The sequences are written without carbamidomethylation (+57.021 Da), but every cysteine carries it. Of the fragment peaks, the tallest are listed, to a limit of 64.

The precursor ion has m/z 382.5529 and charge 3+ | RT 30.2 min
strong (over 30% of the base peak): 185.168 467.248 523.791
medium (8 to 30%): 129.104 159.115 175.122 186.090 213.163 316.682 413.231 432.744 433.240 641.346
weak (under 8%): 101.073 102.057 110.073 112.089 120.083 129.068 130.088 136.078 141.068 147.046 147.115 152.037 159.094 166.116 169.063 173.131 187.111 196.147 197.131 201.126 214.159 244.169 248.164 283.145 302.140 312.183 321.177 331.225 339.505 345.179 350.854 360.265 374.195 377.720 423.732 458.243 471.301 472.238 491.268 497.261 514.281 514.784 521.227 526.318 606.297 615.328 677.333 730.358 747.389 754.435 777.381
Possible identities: {"VLSVDTAERR": 0.99}
Modified residues: none
Molecular formula: C47H84N16O17
Mass error: +14.7 ppm
Intensity explained: 64%
Cleavages seen: 7 of 9
Precursor neutral mass: 1144.637 Da
Order not fixed by the main ion series: T6-E8
Ion assignments:
y8++	467.248
y9++	523.791
a2	185.168
y5++	316.682
int(SV-CO)	159.115
y1	175.122
b2	213.163
y6-NH3	730.358
y2	331.225
y9-H2O++	514.784
y7++	423.732
int(SV)	187.111
y6++	374.195
int(LS)	201.126
y2++	166.116
y8-H2O++	458.243
y5-NH3	615.328
int(SVD)	302.140
y6	747.389
R-NH3 immonium	112.089
E immonium	102.057
y4-NH3	514.281
int(LS-CO)	173.131
Probably co-isolated: KITQADGWTK, charge 3, m/z 383.21; its peaks: y1 147.115, y2 248.164, b4 471.301, y4 491.268, y5 606.297, y6 677.333

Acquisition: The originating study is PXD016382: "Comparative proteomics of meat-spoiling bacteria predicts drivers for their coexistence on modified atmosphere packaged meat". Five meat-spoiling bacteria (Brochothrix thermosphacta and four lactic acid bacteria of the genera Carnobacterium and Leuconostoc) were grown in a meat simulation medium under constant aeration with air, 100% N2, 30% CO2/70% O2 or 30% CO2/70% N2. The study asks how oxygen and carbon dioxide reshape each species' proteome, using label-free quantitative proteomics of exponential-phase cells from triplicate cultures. Conditions of this sample: material: bacterial cells; medium: meat simulation medium; time: exponential growth phase. The peptides result from digestion with trypsin. Acquisition details: instrument Q Exactive HF-X, fragmentation HCD.